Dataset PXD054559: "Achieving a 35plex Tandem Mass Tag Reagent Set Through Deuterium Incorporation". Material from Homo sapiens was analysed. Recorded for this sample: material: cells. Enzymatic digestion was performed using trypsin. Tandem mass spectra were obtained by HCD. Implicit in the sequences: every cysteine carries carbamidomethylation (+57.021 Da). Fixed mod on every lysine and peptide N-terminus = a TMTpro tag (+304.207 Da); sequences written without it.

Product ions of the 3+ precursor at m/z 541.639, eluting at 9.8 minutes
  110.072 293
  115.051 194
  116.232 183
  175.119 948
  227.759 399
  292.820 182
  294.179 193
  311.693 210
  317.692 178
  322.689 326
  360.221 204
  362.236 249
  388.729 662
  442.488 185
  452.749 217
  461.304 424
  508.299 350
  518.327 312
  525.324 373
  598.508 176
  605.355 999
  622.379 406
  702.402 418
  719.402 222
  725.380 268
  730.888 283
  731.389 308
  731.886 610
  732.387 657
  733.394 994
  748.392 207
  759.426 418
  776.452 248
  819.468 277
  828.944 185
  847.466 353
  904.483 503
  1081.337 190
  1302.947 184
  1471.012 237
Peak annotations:
* 175.119 = y1
* 525.324 = y4
* 622.379 = y5
* 311.693 = y5²⁺
* 360.221 = y6²⁺
* 776.452 = y7
* 388.729 = y7²⁺
* 362.236 = b1
* 461.304 = b2
* 518.327 = b3
* 605.355 = b4
* 719.402 = b6
* 847.466 = b7
* 904.483 = b8
* 508.299 = y4-NH3
* 702.402 = y6-NH3
* 759.426 = y7-NH3
* 819.468 = a7
* 115.051 = internal-GG
ID: GVGSGGQGPPPPRR (secure, 99%)
Molecular formula: C63[13C]7H116N22[15N]2O20; Calculated monoisotopic mass: 1621.8973 Da; Intensity explained: 55%; Bond coverage: 10 of 13; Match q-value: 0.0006; From protein: Protein PRRC2A (PRRC2A, P48634); Order taken from the database: P11-R13